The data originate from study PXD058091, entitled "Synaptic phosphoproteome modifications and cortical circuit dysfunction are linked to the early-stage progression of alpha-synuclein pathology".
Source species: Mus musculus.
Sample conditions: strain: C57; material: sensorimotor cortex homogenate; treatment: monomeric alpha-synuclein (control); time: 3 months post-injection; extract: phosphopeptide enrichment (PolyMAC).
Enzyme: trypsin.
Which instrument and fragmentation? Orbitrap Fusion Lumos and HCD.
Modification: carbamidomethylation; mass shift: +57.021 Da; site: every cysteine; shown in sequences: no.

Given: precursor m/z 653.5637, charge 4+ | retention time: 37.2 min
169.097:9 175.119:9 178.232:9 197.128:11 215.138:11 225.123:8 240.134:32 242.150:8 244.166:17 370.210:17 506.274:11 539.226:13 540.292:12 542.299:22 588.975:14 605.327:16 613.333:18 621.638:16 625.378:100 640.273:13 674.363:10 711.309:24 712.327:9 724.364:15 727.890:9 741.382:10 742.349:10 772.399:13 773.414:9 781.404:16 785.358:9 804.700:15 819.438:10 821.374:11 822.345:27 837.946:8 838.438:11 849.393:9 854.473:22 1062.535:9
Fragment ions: 244.166 = y2, 539.226 = y5, 640.273 = y6, 711.309 = y7, 370.210 = y4-H3PO4, 542.299 = y6-H3PO4, 613.333 = y7-H3PO4, 741.382 = y8-H3PO4, 822.345 = y8-NH3, 854.473 = y9-H3PO4, 225.123 = b2-H2O, 781.404 = b14-H3PO4++, 821.374 = b14-H2O++, 837.946 = b15-H3PO4++, 215.138 = a2
Peptide candidates:
#1 ELEKPMQSKPQS[Phospho]PVIQATAGS[Phospho]PK, medium, 75%
#2 ELEKPMQS[Phospho]KPQSPVIQATAGS[Phospho]PK, very low, 15%
Protein: Brefeldin A-inhibited guanine nucleotide-exchange protein 2 (Arfgef2, A2A5R2)
Organism: Mus musculus